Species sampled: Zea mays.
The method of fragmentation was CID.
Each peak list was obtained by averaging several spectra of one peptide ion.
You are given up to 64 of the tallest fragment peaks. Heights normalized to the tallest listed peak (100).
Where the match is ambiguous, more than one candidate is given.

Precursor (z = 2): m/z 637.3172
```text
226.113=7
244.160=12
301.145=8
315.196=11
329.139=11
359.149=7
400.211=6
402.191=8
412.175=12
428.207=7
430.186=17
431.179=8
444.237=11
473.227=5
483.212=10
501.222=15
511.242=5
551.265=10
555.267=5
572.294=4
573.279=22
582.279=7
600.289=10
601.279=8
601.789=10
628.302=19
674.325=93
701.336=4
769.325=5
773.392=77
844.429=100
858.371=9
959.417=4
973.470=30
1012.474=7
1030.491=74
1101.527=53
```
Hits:
#1 ATAGEAVTEEAPK (confidence 99%)
Modifications: none
Monoisotopic mass: 1272.6198 Da
Intensity explained: 82%
Order not fixed by the main ion series: A3-G4, P12-K13
Peak labels:
ion	m/z
b3-H2O	226.113
y2	244.160
b4	301.145
y3	315.196
internal AGEA	329.139
internal TAGE	359.149
a5	402.191
b5-H2O	412.175
b5	430.186
y4	444.237
a6	473.227
b6-H2O	483.212
b6	501.222
y11 2+	551.265
y5-H2O	555.267
a7	572.294
y5	573.279
b7-H2O	582.279
b7	600.289
y12 2+	601.789
parent-H2O 2+	628.302
y6	674.325
b8	701.336
y7	773.392
y8	844.429
b10	959.417
y9	973.470
y11	1101.527